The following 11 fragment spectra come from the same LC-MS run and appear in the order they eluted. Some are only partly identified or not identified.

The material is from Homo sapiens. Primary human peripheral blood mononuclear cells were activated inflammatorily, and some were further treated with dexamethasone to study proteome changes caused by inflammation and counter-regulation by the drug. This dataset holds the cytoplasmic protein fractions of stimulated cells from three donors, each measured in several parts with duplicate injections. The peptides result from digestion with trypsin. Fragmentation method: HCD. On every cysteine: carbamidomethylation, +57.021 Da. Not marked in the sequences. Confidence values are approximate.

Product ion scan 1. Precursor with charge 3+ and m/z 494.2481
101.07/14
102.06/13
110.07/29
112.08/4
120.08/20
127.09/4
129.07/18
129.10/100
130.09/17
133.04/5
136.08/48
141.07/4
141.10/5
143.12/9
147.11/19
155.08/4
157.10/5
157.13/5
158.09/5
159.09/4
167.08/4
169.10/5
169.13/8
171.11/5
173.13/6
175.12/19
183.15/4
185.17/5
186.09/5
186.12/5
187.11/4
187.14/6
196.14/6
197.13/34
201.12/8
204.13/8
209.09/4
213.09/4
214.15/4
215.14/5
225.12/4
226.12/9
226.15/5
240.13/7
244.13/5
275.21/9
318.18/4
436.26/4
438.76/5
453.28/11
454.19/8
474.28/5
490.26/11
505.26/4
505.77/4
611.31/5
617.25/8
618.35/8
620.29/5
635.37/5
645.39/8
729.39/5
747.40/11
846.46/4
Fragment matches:
* 147.11 = y1 +K
* 204.13 = y2 +G
* 490.26 = y5 +GTQ
* 618.35 = y6 +K
* 747.40 = y7 +E
* 846.46 = y8 +V
* 505.26 = y9^2+ +Y
* 620.29 = y11^2+ +N(+0.98)D
* 129.10 = y1-18
* 130.09 = y1-17
* 186.12 = y2-18
* 187.11 = y2-17
* 729.39 = y7-18
* 225.12 = b2-17
* 454.19 = b4-18
* 617.25 = b5-18
* 101.07 = a1
* 214.15 = a2
* 102.06 = Imm-E
* 136.08 = Imm-Y
Assignment: QIN(+0.98)DYVEKGTQGK (0.95)
Modified residues: deamidation on N3; Chemical formula: C63H101N17O24; Precursor error: +1.3 ppm; Source protein: Alpha-1-antitrypsin (SERPINA1, P01009); Position in protein: 180-192; Species: Homo sapiens; Neutral mass: 1479.722 Da

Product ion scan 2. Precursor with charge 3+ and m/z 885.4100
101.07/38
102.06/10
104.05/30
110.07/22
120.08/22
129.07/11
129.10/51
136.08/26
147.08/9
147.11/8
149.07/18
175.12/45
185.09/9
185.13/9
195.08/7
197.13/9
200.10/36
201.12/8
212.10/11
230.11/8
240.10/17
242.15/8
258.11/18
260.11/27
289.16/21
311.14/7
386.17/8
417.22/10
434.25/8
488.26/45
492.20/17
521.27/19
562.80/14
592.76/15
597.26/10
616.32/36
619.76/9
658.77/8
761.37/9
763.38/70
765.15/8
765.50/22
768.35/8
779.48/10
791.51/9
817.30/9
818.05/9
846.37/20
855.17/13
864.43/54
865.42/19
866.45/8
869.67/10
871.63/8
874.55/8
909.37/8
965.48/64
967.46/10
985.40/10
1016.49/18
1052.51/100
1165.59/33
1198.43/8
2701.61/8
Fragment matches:
* 175.12 = y1 +R
* 289.16 = y2 +N
* 417.22 = y3 +Q
* 488.26 = y4 +A
* 616.32 = y5 +Q
* 763.38 = y6 +F
* 864.43 = y7 +T
* 965.48 = y8 +T
* 1052.51 = y9 +S
* 1165.59 = y10 +L
* 200.10 = int(QA)
* 201.12 = int(LS)
* 230.11 = int(QE-28)
* 240.10 = int(QE-18)
* 242.15 = int(QL)
* 258.11 = int(QE)
* 386.17 = int(QEQ)
* 101.07 = Imm-Q
* 102.06 = Imm-E
* 104.05 = Imm-M
* 120.08 = Imm-F
Assignment: (+42.01)-MQEQQM(+15.99)QEQAAQLSTTFQAQNR (0.60) or (+42.01)-M(+15.99)QEQQMQEQAAQLSTTFQAQNR (0.30)
Source protein: Guanylate-binding protein 5 (GBP5, Q96PP8); Position in protein: 543-564; Species: Homo sapiens; Neutral mass: 2653.208 Da

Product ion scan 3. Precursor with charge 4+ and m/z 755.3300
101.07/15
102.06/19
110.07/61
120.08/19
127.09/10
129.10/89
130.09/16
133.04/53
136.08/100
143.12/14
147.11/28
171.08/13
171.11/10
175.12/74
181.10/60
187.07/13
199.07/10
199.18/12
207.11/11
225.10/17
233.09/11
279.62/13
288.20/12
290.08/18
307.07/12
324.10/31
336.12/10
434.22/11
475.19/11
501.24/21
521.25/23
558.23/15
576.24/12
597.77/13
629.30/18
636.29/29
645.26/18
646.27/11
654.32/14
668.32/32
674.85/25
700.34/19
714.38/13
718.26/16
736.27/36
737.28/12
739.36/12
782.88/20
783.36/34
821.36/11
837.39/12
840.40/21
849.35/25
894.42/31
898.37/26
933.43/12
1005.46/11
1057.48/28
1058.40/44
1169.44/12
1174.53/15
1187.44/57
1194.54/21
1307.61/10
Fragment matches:
* 175.12 = y1 +R
* 501.24 = y4 +PND
* 629.30 = y6 +GA
* 700.34 = y7 +A
* 837.39 = y8 +H
* 894.42 = y9 +G
* 1057.48 = y10 +Y
* 1194.54 = y11 +H
* 597.77 = y11^2+
* 1307.61 = y12 +L
* 654.32 = y12^2+
* 739.36 = y14^2+ +AV
* 782.88 = y15^2+ +S
* 840.40 = y16^2+ +N(+0.98)
* 933.43 = y18^2+ +GE
* 1005.46 = y20^2+ +GS
* 225.10 = b2 +HS
* 475.19 = b4 +SY
* 576.24 = b5 +T
* 736.27 = b6 +C
* 849.35 = b7 +I
* 558.23 = b5-18
* 279.62 = b5-18^2+
* 718.26 = b6-18
* 821.36 = a7
* 143.12 = int(AV-28)
* 171.11 = int(AV)
* 187.07 = int(GE)
* 102.06 = Imm-E
* 110.07 = Imm-H
* 133.04 = Imm-C(cam)
* 136.08 = Imm-Y
Assignment: HSSYTCICGSGEN(+0.98)SAVLHYGHAGAPNDR (0.99)
Modified residues: deamidation on N13; Chemical formula: C124H184N40O45S2; Precursor error: +4.2 ppm; Source protein: Xaa-Pro dipeptidase (PEPD, P12955); Position in protein: 238-265; Species: Homo sapiens; Neutral mass: 3017.291 Da

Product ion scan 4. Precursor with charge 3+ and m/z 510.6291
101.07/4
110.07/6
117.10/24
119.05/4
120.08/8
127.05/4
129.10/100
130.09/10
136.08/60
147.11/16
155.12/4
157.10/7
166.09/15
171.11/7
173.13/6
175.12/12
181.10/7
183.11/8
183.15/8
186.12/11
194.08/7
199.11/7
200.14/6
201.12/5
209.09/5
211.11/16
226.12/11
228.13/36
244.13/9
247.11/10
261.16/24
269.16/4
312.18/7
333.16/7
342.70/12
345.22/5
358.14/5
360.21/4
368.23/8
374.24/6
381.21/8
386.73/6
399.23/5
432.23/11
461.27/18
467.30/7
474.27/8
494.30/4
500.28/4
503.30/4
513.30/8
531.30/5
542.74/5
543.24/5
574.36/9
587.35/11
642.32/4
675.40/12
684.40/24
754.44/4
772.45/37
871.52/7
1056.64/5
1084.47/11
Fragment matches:
* 147.11 = y1 +K
* 261.16 = y2 +N
* 374.24 = y3 +I
* 461.27 = y4 +S
* 574.36 = y5 +I
* 675.40 = y6 +T
* 772.45 = y7 +P
* 386.73 = y7^2+
* 871.52 = y8 +V
* 1056.64 = y10 +GK
* 228.13 = b2 +VQ
* 129.10 = y1-18
* 130.09 = y1-17
* 244.13 = y2-17
* 754.44 = y7-18
* 211.11 = b2-17
* 200.14 = a2
* 333.16 = int(M(+15.99)GK)
* 432.23 = int(VM(+15.99)GK)
* 101.07 = Imm-Q
Assignment: VQVM(+15.99)GKVPTISINK (0.99)
Modified residues: oxidation on M4; Chemical formula: C67H120N18O20S; Precursor error: +0.5 ppm; Source protein: Adenylyl cyclase-associated protein 1 (CAP1, Q01518); Position in protein: 399-412; Species: Homo sapiens; Neutral mass: 1528.865 Da

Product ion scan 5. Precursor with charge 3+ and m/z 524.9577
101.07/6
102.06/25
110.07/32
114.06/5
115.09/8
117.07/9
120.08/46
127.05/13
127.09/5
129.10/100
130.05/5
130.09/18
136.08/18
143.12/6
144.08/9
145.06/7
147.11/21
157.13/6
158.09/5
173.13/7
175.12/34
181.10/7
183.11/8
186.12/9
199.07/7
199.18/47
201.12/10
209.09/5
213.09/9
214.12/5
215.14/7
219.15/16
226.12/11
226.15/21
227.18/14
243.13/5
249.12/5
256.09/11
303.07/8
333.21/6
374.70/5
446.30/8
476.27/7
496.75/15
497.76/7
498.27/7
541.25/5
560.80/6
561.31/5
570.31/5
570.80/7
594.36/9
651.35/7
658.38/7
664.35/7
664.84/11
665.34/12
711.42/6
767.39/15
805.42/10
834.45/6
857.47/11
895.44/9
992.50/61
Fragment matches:
* 175.12 = y1 +R
* 767.39 = y6
* 895.44 = y7 +Q
* 992.50 = y8 +P
* 496.75 = y8^2+
* 560.80 = y9^2+ +K
* 227.18 = b2 +LL
* 158.09 = y1-17
* 664.84 = y11-18^2+
* 199.18 = a2
* 101.07 = Imm-Q
* 102.06 = Imm-E
* 136.08 = Imm-Y
* 665.34 = y11-18^2+ isotope
Assignment: LLEPKPQGCYLVR (0.99)
Modified residues: only the fixed ones; Chemical formula: C71H117N19O19S; Precursor error: +1.2 ppm; Source protein: SH2 domain-containing protein 2A (SH2D2A, Q9NP31); Position in protein: 108-120; Species: Homo sapiens; Neutral mass: 1571.851 Da

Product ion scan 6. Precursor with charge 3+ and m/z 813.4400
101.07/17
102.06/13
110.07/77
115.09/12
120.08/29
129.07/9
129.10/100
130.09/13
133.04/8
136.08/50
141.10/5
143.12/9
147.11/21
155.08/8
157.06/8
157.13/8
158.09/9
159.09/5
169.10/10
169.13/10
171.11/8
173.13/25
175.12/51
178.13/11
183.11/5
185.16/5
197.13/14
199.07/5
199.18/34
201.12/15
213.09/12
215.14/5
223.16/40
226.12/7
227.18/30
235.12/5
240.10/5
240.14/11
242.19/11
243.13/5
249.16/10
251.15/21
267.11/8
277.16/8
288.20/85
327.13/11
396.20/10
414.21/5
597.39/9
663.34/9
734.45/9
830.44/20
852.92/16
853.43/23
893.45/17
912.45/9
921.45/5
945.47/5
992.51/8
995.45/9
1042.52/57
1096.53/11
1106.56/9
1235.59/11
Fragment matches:
* 175.12 = y1 +R
* 288.20 = y2 +L
* 830.44 = y7
* 945.47 = y8 +D
* 1042.52 = y9 +P
* 852.92 = y15^2+
* 921.45 = y16^2+ +H
* 1106.56 = y19^2+ +IKE
* 227.18 = b2 +II
* 597.39 = b5 +IKE
* 734.45 = b6 +H
* 158.09 = y1-17
* 912.45 = y16-18^2+
* 853.43 = b15-17^2+
* 199.18 = a2
* 169.13 = int(PV-28)
* 197.13 = int(PV)
* 213.09 = int(PD)
* 215.14 = int(IE-28)
* 235.12 = int(HP)
* 242.19 = int(IK)
* 243.13 = int(IE)
* 267.11 = int(EH)
* 663.34 = int(PVIESH)
* 102.06 = Imm-E
* 110.07 = Imm-H
Assignment: IIIKEHPVIESHPDNALEDLR (0.90)
Modified residues: none; Chemical formula: C108H176N30O34; Precursor error: +0.7 ppm; Source protein: NEDD8-activating enzyme E1 regulatory subunit (NAE1, Q13564); Position in protein: 164-184; Species: Homo sapiens; Neutral mass: 2437.298 Da

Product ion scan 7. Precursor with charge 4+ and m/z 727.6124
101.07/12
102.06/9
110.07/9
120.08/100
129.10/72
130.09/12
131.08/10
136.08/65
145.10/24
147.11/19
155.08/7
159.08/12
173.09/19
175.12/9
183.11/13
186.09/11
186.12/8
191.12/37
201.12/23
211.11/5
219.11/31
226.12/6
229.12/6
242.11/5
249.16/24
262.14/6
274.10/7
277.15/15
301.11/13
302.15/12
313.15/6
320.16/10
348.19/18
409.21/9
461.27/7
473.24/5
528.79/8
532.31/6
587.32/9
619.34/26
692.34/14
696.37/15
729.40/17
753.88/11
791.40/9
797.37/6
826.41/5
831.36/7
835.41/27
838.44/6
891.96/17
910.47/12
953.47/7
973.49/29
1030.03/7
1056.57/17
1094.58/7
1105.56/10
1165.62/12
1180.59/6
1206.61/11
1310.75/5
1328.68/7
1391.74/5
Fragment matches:
* 147.11 = y1 +K
* 348.19 = y4 +GGS
* 461.27 = y5 +L
* 532.31 = y6 +A
* 692.34 = y7 +C
* 791.40 = y8 +V
* 1105.56 = y11 +GEK
* 1206.61 = y12 +T
* 1391.74 = y14 +GK
* 696.37 = y14^2+
* 753.88 = y15^2+ +D
* 835.41 = y16^2+ +Y
* 891.96 = y17^2+ +I
* 973.49 = y18^2+ +Y
* 1030.03 = y19^2+ +I
* 219.11 = b2 +FA
* 320.16 = b3 +T
* 129.10 = y1-18
* 130.09 = y1-17
* 826.41 = y16-18^2+
* 302.15 = b3-18
* 831.36 = b9-18
* 191.12 = a2
* 131.08 = int(AS-28)
* 145.10 = int(AT-28)
* 155.08 = int(AT-18)
* 159.08 = int(AS)
* 173.09 = int(AT)
* 186.09 = int(GQ)
* 186.12 = int(GK)
* 249.16 = int(IY-28)
* 274.10 = int(SAD)
* 277.15 = int(IY)
* 301.11 = int(DGQ)
* 101.07 = Imm-Q
* 102.06 = Imm-E
* 120.08 = Imm-F
* 136.08 = Imm-Y
Assignment: FATASADGQIYIYDGKTGEKVCALGGSK (0.99)
Modified residues: only the fixed ones; Chemical formula: C127H199N33O43S; Precursor error: +2.9 ppm; Source protein: WD repeat-containing protein 1 (WDR1, O75083); Position in protein: 204-231; Species: Homo sapiens; Neutral mass: 2906.420 Da

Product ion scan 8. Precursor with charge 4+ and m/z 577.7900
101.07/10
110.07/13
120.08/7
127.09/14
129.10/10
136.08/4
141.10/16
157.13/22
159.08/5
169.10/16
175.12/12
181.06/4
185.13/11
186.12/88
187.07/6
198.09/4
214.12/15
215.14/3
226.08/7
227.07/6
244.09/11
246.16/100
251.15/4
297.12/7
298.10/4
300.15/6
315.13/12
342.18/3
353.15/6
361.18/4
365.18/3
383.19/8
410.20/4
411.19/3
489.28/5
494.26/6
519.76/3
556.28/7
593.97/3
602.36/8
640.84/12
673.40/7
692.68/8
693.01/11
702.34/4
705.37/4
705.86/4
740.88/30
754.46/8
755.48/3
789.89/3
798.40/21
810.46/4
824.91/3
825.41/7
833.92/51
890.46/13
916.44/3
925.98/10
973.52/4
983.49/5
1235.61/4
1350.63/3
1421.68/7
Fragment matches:
* 175.12 = y1 +R
* 246.16 = y2 +A
* 361.18 = y3 +D
* 489.28 = y4 +K
* 602.36 = y5 +L
* 673.40 = y6 +A
* 810.46 = y7 +H
* 640.84 = y11^2+
* 705.37 = y12^2+ +E
* 740.88 = y13^2+ +A
* 494.26 = y13^3+
* 798.40 = y14^2+ +D
* 833.92 = y15^2+ +A
* 556.28 = y15^3+
* 890.46 = y16^2+ +I
* 593.97 = y16^3+
* 925.98 = y17^2+ +A
* 983.49 = y18^2+ +D
* 214.12 = b2 +NV
* 342.18 = b3 +Q
* 789.89 = y14-17^2+
* 824.91 = y15-18^2+
* 825.41 = y15-17^2+
* 1350.63 = b13-18
* 186.12 = a2
* 157.13 = int(AI-28)
* 159.08 = int(DA-28)
* 185.13 = int(AI)
* 187.07 = int(DA)
* 244.09 = int(QD)
* 300.15 = int(DAI)
* 315.13 = int(QDA)
* 101.07 = Imm-Q
* 110.07 = Imm-H
* 705.86 = y12^2+ isotope
Assignment: NVQDAIADAEQRGEHALKDAR with an M+1 precursor (0.90)
Modified residues: none; Chemical formula: C94H155N33O35; Source protein: Keratin, type II cytoskeletal 2 epidermal (KRT2, P35908); Position in protein: 419-439; Species: Homo sapiens; Neutral mass: 2307.131 Da (M+1 peak)

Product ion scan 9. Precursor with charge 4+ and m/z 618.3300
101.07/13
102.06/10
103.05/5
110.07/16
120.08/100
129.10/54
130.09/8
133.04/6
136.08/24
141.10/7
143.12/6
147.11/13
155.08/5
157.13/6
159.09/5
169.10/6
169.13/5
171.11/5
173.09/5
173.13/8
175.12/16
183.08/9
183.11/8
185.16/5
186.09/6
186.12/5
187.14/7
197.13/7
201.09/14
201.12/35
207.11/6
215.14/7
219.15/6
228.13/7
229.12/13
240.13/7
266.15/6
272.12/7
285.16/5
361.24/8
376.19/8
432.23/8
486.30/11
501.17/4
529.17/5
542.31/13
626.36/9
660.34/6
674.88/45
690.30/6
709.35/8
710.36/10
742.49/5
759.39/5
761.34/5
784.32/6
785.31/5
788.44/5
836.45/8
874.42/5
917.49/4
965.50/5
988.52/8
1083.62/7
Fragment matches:
* 175.12 = y1 +R
* 486.30 = y4 +PLT
* 742.49 = y6 +KK
* 1083.62 = y9 +PED
* 542.31 = y9^2+
* 626.36 = y11^2+ +PA
* 674.88 = y12^2+ +P
* 229.12 = b2 +DL
* 376.19 = b3 +F
* 759.39 = b7
* 186.12 = y3-18^2+
* 201.12 = a2
* 141.10 = int(PA-28)
* 143.12 = int(VA-28)
* 169.10 = int(PA)
* 171.11 = int(VA)
* 186.09 = int(AN)
* 187.14 = int(LT-28)
* 197.13 = int(LT-18)
* 215.14 = int(LT)
* 266.15 = int(PPA)
* 285.16 = int(VAN)
* 102.06 = Imm-E
* 120.08 = Imm-F
Assignment: DLFVANVQ(+0.98)SFPPAPEDKKPLTR (0.55) or DLFVAN(+0.98)VQSFPPAPEDKKPLTR (0.30)
Source protein: Beta-arrestin-1 (ARRB1, P49407); Position in protein: 78-99; Species: Homo sapiens; Neutral mass: 2469.291 Da

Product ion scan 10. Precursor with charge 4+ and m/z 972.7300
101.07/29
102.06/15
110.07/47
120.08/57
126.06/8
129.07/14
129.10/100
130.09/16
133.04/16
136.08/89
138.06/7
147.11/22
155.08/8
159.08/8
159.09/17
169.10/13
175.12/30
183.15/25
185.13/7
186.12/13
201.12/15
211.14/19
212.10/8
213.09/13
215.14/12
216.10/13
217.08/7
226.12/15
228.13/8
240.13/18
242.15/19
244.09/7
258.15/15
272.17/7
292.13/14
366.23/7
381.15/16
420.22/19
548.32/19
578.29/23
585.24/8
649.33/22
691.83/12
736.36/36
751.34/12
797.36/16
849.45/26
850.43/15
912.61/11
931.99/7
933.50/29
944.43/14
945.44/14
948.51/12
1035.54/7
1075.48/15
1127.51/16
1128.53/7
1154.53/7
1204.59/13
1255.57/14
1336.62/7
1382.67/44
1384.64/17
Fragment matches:
* 147.11 = y1 +K
* 797.36 = y6
* 944.43 = y7 +F
* 1075.48 = y8 +M
* 1382.67 = y11 +PPL
* 691.83 = y11^2+
* 1336.62 = y23^2+
* 420.22 = b3 +KYQ
* 548.32 = b4 +K
* 129.10 = y1-18
* 130.09 = y1-17
* 258.15 = y2-17
* 242.15 = int(IAG)
* 292.13 = int(YGA)
* 381.15 = int(HQD)
* 101.07 = Imm-Q
* 102.06 = Imm-E
* 110.07 = Imm-H
* 120.08 = Imm-F
* 136.08 = Imm-Y
* 945.44 = y7 isotope
Assignment: KYQKPIIQSEYGAETIAGFHQDPPLMFTEEYQK with an M+1 precursor (0.85)
Modified residues: none; Chemical formula: C178H264N42O54S; Source protein: Beta-glucuronidase (GUSB, P08236); Position in protein: 531-563; Species: Homo sapiens; Neutral mass: 3886.891 Da (M+1 peak)

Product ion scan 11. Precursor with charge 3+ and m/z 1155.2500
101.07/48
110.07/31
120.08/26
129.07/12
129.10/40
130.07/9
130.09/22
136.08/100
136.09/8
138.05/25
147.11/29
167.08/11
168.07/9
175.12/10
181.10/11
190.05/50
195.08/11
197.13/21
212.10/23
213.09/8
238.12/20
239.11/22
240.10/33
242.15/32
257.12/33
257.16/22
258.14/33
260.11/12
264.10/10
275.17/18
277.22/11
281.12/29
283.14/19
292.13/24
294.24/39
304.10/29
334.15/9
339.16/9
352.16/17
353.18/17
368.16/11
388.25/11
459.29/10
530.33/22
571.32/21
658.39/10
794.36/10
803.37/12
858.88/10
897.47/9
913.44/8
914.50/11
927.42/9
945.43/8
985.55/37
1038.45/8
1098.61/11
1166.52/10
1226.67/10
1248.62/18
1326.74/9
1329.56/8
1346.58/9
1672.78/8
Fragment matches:
* 147.11 = y1 +K
* 275.17 = y2 +Q
* 388.25 = y3 +L
* 459.29 = y4 +A
* 530.33 = y5 +A
* 658.39 = y6 +Q
* 914.50 = y8 +QQ
* 985.55 = y9 +A
* 1098.61 = y10 +L
* 1226.67 = y11 +Q
* 242.15 = b2 +QL
* 927.42 = b7
* 803.37 = b12^2+
* 129.10 = y1-18
* 130.09 = y1-17
* 257.16 = y2-18
* 258.14 = y2-17
* 897.47 = y8-17
* 353.18 = b3-17
* 1038.45 = b8-17
* 1166.52 = b9-17
* 1329.56 = b10-17
* 794.36 = b12-18^2+
* 858.88 = b13-17^2+
* 101.07 = a1
* 257.12 = int(QQ)
* 260.11 = int(MQ)
* 292.13 = int(YQ)
* 110.07 = Imm-H
* 136.08 = Imm-Y
Assignment: QLQEQHYQQYMQQLYQVQLAQQQAALQK with an M+1 precursor (0.85)
Modified residues: none; Chemical formula: C152H236N44O47S; Source protein: Golgi resident protein GCP60 (ACBD3, Q9H3P7); Position in protein: 279-306; Species: Homo sapiens; Neutral mass: 3462.728 Da (M+1 peak)